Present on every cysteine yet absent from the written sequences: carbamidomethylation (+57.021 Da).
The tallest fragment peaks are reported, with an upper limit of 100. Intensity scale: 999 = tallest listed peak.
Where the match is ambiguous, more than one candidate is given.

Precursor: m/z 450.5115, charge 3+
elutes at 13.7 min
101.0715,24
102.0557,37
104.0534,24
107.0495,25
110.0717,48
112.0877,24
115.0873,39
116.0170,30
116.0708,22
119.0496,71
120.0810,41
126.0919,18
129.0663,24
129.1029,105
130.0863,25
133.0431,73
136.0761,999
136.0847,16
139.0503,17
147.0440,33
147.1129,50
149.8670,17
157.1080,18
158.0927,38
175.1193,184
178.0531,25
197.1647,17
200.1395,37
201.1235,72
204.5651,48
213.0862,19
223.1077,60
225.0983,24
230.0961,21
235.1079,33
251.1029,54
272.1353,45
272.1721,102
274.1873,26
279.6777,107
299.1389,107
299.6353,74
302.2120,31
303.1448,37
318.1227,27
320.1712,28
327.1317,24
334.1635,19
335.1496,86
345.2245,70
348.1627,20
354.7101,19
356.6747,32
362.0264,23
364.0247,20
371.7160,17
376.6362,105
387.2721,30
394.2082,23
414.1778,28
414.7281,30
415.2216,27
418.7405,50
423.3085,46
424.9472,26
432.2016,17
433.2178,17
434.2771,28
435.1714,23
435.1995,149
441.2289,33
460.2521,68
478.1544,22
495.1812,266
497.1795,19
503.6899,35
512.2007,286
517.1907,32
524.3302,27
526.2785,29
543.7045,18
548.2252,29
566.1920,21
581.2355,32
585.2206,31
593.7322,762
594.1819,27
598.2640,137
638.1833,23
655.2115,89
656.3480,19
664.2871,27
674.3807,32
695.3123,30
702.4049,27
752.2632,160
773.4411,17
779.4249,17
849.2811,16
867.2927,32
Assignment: YYRDPCCCR (prob. 99%)
Theoretical neutral mass: 1348.5111 Da; Precursor mass error: +1.2 ppm
Peak assignments: 175.12 is y1; 335.15 is y2; 495.18 is y3; 655.21 is y4; 752.26 is y5; 376.64 is y5++; 867.29 is y6; 512.20 is y7++; 593.73 is y8++; 327.13 is b2; 598.26 is b4; 299.64 is b4++; 695.31 is b5; 348.16 is b5++; 157.11 is y1-H2O; 158.09 is y1-NH3; 318.12 is y2-NH3; 478.15 is y3-NH3; 638.18 is y4-NH3; 849.28 is y6-H2O; 503.69 is y7-NH3++; 585.22 is y8-NH3++; 581.24 is b4-NH3; 299.14 is a2; 213.09 is int DP; 272.14 is int RD; 320.17 is int YR; 435.20 is int YRD; 112.09 is imm(R-NH3); 133.04 is imm(C(cam)); 136.08 is imm(Y)

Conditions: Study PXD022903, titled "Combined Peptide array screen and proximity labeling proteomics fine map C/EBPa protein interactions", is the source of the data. organism=Homo sapiens. Sample conditions: strain: NB4; material: cells; genotype: BirA* ligase only (control); extract: neutravidin pulldown of biotinylated proteins; method: BioID, label-free DDA, Q Exactive HF-X. Digestion of the proteins employed trypsin. Note that fragmentation was by HCD.